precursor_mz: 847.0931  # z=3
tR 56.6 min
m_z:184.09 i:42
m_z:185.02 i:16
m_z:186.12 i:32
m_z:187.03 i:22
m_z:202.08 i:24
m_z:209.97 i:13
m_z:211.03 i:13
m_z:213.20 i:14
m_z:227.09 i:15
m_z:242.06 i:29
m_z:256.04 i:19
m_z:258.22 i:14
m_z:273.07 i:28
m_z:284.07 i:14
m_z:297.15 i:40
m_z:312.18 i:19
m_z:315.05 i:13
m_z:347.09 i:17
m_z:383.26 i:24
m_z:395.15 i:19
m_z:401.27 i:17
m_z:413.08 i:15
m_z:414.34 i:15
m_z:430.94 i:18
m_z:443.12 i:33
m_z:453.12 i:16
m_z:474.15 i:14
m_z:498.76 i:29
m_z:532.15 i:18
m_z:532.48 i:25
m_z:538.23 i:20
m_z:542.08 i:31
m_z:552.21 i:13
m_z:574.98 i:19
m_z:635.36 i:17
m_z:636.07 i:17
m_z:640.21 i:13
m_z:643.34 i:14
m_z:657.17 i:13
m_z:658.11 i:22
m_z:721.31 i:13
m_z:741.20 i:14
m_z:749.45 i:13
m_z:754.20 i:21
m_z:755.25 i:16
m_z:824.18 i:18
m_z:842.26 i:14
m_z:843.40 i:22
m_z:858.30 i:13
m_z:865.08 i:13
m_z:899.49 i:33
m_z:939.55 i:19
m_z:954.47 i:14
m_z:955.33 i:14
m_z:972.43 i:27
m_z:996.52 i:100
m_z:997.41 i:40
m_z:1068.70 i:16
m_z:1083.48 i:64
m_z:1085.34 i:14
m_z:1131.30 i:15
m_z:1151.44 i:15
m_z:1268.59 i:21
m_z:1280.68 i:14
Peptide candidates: {"[Carbamidomethyl]-GSIQVDGEELVSGQSPGPNVAVNTK": "75%"}
Measured neutral mass: 2538.257 Da
Interpreted peaks:
- 532.15: y5
- 899.49: y9
- 996.52: y10
- 498.76: y10^2
- 1083.48: y11
- 1268.59: y13
- 202.08: b2
- 315.05: b3
- 443.12: b4
- 657.17: b6
- 843.40: b8
- 972.43: b9
- 184.09: b2-H2O
- 297.15: b3-H2O
- 542.08: b5 or y11^2
- 955.33: b9-NH3 or b19^2
- 997.41: y10 iso1

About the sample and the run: Cleavage enzyme: trypsin. Dissociation method: HCD. Expect fragment mass errors of up to 0.5 m/z.